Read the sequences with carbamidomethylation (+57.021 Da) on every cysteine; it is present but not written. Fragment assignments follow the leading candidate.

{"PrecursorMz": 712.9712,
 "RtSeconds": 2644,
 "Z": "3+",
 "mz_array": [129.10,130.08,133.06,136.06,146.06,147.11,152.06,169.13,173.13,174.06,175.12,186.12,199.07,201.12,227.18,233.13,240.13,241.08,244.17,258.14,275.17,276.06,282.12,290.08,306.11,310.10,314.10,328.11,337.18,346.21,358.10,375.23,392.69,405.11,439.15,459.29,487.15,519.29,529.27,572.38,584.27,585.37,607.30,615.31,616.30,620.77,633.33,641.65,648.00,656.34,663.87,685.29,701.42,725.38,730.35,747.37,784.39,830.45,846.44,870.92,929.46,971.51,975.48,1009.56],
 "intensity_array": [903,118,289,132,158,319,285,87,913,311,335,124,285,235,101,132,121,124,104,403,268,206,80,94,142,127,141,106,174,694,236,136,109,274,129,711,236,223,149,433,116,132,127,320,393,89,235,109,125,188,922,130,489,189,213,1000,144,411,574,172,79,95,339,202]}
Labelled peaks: {"y1": 147.11, "y2": 275.17, "y3": 346.21, "y4": 459.29, "y5": 572.38, "y6": 701.42, "b2": 201.12, "y1-H2O": 129.10, "y2-NH3": 258.14, "b7-H3PO4++": 392.69, "a2": 173.13}
Matches:
- SLKES[+79.9663]EQES[+79.9663]EEEILAQK, probable
- S[+79.9663]LKESEQES[+79.9663]EEEILAQK, unlikely
PTMs: phosphorylation on S5 and phosphorylation on S9 | Molecular formula: C82H139N21O41P2 | Mass error: +0.2 ppm | Intensity explained: 32% | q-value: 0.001 | Protein's organism: Homo sapiens | Measured neutral mass: 2135.892 Da | Residues the ladder does not order: S1-L2, K3-E11

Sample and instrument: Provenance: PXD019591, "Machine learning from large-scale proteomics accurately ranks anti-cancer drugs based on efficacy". The sample analysed here came from Homo sapiens. Recorded for this sample: material: cancer cell line. Proteins were cut into peptides with trypsin. The experiment used Q Exactive Plus as its mass spectrometer.